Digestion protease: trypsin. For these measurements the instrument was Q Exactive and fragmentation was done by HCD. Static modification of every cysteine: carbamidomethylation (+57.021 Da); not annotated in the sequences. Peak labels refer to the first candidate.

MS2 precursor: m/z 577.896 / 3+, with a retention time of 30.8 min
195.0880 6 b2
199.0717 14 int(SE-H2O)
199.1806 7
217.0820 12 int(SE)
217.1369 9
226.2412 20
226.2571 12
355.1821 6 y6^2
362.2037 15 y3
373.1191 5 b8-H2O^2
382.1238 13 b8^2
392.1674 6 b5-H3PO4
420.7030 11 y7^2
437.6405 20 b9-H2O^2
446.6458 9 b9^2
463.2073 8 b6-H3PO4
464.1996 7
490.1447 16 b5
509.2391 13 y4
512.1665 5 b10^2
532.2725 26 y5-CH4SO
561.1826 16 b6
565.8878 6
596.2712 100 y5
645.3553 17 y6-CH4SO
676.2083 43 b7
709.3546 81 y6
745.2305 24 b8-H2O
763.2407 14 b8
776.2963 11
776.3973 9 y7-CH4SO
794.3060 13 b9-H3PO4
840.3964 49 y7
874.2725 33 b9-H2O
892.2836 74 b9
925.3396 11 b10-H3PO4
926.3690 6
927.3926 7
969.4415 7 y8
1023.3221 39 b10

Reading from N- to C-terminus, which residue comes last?
Lysine, K.

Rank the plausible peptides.
1. HGS[+79.9663]AGADSEMLSM[+15.9949]SQK | 0.99

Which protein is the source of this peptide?
Phospholipid-transporting ATPase 1 (ALA1, P98204), residues 45 to 60; it is shared, with other genes numbering 2.

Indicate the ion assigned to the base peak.
For m/z 596.2712, the assignment is y5: the last 5 residues (SMSQK), charge 1+.

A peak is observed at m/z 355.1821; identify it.
m/z 355.1821, ion y6^2, the last 6 residues (LSMSQK), charge 2+.